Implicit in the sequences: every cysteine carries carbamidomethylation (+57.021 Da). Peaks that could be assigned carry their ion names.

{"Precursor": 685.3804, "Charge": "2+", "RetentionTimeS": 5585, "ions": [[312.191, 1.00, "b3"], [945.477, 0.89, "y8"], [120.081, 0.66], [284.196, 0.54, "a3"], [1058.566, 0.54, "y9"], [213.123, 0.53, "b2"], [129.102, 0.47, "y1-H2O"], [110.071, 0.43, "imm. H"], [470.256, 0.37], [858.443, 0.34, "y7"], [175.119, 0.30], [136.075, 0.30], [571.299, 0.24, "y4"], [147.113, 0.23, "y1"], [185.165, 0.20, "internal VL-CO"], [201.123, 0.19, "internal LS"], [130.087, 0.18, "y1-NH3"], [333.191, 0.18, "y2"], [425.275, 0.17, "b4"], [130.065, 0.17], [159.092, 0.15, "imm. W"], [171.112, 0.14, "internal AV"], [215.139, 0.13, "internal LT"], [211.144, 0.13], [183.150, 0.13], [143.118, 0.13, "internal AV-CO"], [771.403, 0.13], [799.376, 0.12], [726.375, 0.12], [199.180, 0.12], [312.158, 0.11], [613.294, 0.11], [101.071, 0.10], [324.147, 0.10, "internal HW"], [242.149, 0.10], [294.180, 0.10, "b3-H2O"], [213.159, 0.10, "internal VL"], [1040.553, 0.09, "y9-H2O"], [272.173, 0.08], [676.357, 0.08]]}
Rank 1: [+27.9949]-LAVLSSSLTHWK
Match confidence: highly likely, 85%
Mods: formylation on the N-terminus | Formula: C63H100N16O18 | Precursor error: +4.4 ppm | Intensity explained: 69% | Cleavages seen: 7 of 11 | Protein match: Ragulator complex protein LAMTOR1 (LAMTOR1, Q6IAA8) | Location: 92-103 | Measured neutral mass: 1368.746 Da | Residues the ladder does not order: L1-A2, S6-L8, T9-H10

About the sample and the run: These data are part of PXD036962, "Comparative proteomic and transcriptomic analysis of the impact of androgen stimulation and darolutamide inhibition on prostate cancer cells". Sample from Homo sapiens. Sample details: strain: VCaP; material: prostate cancer cell line. Digestion: trypsin. MS instrument: Q Exactive Plus | fragmentation: HCD.